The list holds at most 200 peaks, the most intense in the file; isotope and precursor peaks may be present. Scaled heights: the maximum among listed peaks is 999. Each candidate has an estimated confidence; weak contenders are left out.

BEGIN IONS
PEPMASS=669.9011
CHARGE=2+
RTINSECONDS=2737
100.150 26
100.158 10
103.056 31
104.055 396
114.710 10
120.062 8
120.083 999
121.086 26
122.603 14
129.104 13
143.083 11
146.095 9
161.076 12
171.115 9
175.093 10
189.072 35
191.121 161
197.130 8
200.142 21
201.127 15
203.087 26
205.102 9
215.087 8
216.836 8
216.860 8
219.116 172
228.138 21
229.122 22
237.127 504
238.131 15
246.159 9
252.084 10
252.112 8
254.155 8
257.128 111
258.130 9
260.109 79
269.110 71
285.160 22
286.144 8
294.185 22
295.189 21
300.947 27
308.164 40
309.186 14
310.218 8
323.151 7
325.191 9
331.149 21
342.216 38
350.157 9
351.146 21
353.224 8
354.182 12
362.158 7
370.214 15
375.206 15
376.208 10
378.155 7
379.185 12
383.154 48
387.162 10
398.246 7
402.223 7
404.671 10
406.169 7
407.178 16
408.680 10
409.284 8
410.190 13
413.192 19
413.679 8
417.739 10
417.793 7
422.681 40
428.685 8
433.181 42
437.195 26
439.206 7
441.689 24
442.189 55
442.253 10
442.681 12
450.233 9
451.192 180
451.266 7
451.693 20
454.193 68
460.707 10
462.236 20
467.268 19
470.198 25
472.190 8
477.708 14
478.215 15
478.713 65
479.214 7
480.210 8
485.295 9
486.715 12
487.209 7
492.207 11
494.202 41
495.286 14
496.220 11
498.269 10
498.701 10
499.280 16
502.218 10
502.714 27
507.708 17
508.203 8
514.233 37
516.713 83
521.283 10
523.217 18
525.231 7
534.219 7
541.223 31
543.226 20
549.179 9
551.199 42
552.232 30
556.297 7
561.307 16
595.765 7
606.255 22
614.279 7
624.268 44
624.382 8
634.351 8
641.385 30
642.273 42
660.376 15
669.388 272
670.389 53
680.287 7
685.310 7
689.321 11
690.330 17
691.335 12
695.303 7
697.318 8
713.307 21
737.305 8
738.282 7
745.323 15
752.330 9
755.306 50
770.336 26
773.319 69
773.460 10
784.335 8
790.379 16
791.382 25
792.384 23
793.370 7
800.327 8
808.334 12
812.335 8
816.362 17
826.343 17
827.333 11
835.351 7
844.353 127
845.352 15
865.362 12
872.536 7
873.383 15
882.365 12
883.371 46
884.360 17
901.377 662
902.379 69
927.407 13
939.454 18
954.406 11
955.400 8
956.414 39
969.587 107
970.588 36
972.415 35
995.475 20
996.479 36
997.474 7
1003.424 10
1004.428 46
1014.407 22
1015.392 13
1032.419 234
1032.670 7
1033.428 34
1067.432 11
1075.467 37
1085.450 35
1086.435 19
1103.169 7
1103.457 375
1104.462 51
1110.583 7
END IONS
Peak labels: y3 375.206 | y4 462.236 | y5 561.307 | y6 660.376 | y7 773.460 | y8 872.536 | y9 969.587 | y9++ 485.295 | b2 143.083 | b3 257.128 | b4 370.214 | b5 467.268 | y1-H2O 129.104 | a4 342.216 | b3 isotope 258.130 | y9 isotope 970.588
Possible peptides: {"AANIPVIVVSNNK": "good"}
Chemical formula: C59H103N17O18 | Calculated mass: 1337.7667 Da | Explained intensity: 6% | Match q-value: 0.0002

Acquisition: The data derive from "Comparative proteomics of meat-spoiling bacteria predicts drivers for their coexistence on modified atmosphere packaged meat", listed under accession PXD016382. Sample details: material: bacterial cells; medium: meat simulation medium; time: exponential growth phase. Proteins were subjected to digestion with trypsin. Precursors were fragmented using HCD; instrument: Q Exactive HF-X.